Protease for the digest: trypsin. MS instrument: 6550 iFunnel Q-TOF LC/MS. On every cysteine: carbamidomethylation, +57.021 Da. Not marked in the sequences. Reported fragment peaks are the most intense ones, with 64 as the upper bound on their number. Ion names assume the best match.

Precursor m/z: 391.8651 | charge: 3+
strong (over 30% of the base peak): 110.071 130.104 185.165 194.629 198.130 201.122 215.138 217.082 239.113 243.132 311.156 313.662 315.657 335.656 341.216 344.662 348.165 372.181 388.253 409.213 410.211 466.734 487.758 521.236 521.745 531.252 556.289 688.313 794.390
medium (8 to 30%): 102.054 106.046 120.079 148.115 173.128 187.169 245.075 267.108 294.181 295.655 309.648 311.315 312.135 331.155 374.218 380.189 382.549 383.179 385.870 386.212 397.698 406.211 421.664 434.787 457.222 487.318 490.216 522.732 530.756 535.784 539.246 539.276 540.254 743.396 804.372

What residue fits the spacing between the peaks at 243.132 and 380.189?
The interval measures 137.057 and matches histidine (H), residue mass 137.059.

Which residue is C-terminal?
R, arginine.

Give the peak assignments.
y3+ 409.213
y4+ 556.289
y6+ 794.390
y6++ 397.698
y7+++ 311.156
y8++ 530.756
b2+ 243.132
b3+ 380.189
b5++ 309.648
b6++ 383.179
y7-H2O++ 457.222
y8-H2O++ 521.745
a2+ 215.138
E immonium 102.054
H immonium 110.071
F immonium 120.079

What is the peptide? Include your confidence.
{"LEHTHFFSR": "very likely"}